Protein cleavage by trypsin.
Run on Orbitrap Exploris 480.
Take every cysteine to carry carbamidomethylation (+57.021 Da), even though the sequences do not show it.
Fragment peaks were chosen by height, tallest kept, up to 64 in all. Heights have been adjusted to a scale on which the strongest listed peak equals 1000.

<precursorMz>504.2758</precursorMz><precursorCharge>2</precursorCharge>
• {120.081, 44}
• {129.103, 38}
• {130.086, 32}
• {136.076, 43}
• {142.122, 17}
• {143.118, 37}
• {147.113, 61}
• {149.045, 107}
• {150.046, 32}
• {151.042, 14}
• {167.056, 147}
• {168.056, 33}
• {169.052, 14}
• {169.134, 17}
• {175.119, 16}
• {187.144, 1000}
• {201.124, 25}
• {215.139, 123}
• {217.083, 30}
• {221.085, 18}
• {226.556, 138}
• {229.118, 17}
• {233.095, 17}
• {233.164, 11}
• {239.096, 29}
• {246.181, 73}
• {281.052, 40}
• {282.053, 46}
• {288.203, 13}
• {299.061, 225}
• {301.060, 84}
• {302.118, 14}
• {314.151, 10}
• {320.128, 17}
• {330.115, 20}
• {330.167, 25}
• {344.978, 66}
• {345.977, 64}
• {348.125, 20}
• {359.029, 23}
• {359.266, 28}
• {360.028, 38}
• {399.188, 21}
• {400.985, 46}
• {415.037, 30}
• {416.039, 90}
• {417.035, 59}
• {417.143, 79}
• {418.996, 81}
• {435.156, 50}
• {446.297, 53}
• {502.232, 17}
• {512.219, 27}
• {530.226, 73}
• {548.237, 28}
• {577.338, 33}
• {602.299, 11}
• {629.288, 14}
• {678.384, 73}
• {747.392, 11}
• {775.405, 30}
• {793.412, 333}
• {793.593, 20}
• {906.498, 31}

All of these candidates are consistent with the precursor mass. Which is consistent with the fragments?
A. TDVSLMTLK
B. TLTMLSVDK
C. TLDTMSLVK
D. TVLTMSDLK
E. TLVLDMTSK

Chosen: C (TLDTMSLVK). Looking at matched b and y ions, we get 3 for A, 4 for B, 10 for C, 3 for D and 4 for E.

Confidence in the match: confident
What each peak is: 147.113: y1, 246.181: y2, 359.266: y3, 446.297: y4, 577.338: y5, 678.384: y6, 793.412: y7, 906.498: y8, 215.139: b2, 330.167: b3, 129.103: y1-H2O, 130.086: y1-NH3, 775.405: y7-H2O, 187.144: a2, 201.124: internal SL, 217.083: internal DT, 229.118: internal LD, 233.095: internal TM, 302.118: internal TMS-H2O, 320.128: internal TMS, 348.125: internal DTM, 435.156: internal DTMS